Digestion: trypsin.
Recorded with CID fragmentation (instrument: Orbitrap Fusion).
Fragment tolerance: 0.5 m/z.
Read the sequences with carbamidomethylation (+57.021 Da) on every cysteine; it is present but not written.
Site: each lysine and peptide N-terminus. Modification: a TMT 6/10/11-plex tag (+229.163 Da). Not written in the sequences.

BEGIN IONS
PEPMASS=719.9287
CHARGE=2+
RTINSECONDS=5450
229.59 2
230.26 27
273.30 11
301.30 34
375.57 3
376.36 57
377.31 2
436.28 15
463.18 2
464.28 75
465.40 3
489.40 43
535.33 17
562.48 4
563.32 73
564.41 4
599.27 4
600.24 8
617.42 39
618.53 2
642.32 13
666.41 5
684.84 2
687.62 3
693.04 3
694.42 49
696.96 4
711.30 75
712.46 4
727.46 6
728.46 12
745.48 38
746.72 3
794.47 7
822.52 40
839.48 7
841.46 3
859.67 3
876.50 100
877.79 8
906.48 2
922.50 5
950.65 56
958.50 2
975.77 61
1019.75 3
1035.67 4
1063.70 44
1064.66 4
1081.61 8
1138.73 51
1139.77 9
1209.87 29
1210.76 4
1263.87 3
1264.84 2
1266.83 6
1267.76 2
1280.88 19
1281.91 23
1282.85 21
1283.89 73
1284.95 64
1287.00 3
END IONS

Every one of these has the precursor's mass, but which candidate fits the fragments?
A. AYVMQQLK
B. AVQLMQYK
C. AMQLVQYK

A. Ion types: b and y; matched: 14 for A, 4 for B and 4 for C.

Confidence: 0.99
Ions assigned: 376.36 y1+, 489.40 y2+, 617.42 y3+, 745.48 y4+, 876.50 y5+, 975.77 y6+, 1138.73 y7+, 301.30 b1+, 464.28 b2+, 563.32 b3+, 694.42 b4+, 822.52 b5+, 950.65 b6+, 1063.70 b7+, 728.46 y4-NH3+, 273.30 a1+, 436.28 a2+, 535.33 a3+, 666.41 a4+, 794.47 a5+, 1035.67 a7+, 711.30 prec-H2O++, 377.31 y1+ isotope, 465.40 b2+ isotope, 564.41 b3+ isotope, 618.53 y3+ isotope, 1064.66 b7+ isotope, 1139.77 y7+ isotope